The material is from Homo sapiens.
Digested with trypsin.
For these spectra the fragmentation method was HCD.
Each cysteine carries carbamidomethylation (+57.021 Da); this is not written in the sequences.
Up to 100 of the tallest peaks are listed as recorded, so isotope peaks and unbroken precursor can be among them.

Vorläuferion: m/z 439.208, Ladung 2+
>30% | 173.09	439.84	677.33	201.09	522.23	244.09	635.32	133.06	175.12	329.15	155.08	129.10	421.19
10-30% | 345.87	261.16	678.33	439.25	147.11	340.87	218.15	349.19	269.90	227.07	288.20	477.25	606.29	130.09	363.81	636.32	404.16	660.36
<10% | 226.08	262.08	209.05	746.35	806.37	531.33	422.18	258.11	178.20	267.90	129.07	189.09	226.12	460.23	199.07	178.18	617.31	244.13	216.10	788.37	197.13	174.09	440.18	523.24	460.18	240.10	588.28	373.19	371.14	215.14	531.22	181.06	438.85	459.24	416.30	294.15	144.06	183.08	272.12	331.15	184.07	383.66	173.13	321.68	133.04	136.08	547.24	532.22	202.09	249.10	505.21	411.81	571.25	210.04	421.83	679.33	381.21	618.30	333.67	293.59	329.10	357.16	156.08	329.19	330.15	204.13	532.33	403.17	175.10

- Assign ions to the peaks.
  - 147.11: y1+
- 218.15: y2+
- 349.19: y3+
- 477.25: y4+
- 606.29: y5+
- 677.33: y6+
- 806.37: y7+
- 201.09: b2+
- 272.12: b3+
- 129.10: y1-H2O+
- 130.09: y1-NH3+
- 459.24: y4-H2O+
- 460.23: y4-NH3+
- 588.28: y5-H2O+
- 788.37: y7-H2O+
- 183.08: b2-H2O+
- 173.09: a2+
- 244.13: a3+
- 329.15: int AEQ
- 460.18: int AEQM
- 174.09: a2+ iso1
- 202.09: b2+ iso1
- 330.15: int AEQ iso1
- 678.33: y6+ iso1
- 679.33: y6+ iso2

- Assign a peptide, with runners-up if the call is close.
  AEAEQMAK
Probability correct: 0.99

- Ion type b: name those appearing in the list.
  b2 and b3.

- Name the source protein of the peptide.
  Flotillin-1 (FLOT1, O75955), residues 333 to 340.

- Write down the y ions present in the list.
  y1, y2, y3, y4, y5, y6 and y7.

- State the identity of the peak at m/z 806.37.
  m/z: 806.37 | Ion: y7+ | Description: the last 7 residues (EAEQMAK), charge 1+